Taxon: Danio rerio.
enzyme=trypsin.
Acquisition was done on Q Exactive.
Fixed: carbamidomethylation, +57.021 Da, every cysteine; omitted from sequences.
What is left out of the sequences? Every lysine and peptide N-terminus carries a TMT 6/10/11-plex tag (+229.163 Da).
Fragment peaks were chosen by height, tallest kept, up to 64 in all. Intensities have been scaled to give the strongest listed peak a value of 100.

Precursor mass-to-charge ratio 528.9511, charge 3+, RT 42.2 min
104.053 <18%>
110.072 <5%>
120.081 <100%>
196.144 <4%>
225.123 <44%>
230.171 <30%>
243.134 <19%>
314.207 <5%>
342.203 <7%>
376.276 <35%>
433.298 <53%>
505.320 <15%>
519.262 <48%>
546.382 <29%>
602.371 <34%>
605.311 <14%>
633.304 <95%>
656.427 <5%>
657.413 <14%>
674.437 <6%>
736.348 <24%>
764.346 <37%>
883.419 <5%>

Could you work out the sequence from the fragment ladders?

The precursor has m/z 528.9511 and charge 3+, which gives a neutral mass of 1583.831 Da.

Beginning at water plus a proton (19.018), read the y ions from the C-terminus:
y1 376.276: +357.258 = K(+229.16)
y2 433.298: +57.022 = G
y3 546.382: +113.084 = L/I
y4 674.437: +128.055 = Q
From the last y ion to the intact peptide (MH+): 910.40 = a gap of unknown composition

b series, read from the N-terminus, beginning at a proton (1.007):
b ion 519.262: +518.255 = a gap (could be C(+57.02) + E, after taking off the terminal +229.16, in either order)
b ion 633.304: +114.042 = N
b ion 764.346: +131.042 = M

From b 764.346, y 674.437 and the neutral mass: 147.06 = F

That gives [518.255 Da]NMFQLGK; these steps do not settle the rest. Leu and Ile weigh the same, so both are written L.

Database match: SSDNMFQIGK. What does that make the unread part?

The gap of 518.255 is (+229.16)-SSD, calculated 518.254.
Whole peptide: calculated 1583.838 Da, measured 1583.831.

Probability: 99%
Fragment annotation: 104.053 (immonium M), 120.081 (immonium F), 230.171 (intact tag), 376.276 (y1), 433.298 (y2), 519.262 (b3), 546.382 (y3), 605.311 (a4), 633.304 (b4), 656.427 (y4-H2O), 657.413 (y4-NH3), 674.437 (y4), 736.348 (a5), 764.346 (b5)